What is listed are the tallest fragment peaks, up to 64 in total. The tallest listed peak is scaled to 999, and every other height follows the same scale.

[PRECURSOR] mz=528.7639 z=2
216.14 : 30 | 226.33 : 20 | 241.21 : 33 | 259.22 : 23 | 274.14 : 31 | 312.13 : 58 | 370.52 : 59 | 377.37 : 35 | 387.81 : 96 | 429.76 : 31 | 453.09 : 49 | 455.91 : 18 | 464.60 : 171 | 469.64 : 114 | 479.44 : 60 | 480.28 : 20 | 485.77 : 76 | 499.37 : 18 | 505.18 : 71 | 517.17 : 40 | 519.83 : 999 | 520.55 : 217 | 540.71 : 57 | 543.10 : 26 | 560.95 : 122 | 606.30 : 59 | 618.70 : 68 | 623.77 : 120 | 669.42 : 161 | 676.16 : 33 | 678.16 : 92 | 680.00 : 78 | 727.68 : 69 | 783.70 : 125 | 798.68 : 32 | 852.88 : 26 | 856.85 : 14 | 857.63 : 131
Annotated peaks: {"669.42": "y6", "464.60": "y8++", "259.22": "b2", "517.17": "b4", "241.21": "b2-H2O", "519.83": "prec-H2O++"}
Rank 1: EEEEAPKPK (0.99)
Formula: C45H73N11O18
Calculated mass: 1055.5135 Da
Precursor mass error: -0.2 ppm
Explained intensity: 41%
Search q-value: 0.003
Neutral mass: 1055.513 Da
Specificity: one end was not made by the enzyme
Stretches of unproven order: A5-K9

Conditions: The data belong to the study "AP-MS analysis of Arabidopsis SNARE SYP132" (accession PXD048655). Taxon: Arabidopsis thaliana. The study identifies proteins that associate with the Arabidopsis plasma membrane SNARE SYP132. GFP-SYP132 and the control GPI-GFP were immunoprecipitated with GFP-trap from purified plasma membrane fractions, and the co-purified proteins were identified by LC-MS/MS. Experimental condition: material: plasma membrane fraction, GFP-trap co-immunoprecipitate. The peptides result from digestion with trypsin. Spectra were acquired by CID fragmentation; the instrument was LTQ Orbitrap Elite. The fragment scans are low resolution (about ±0.5 m/z).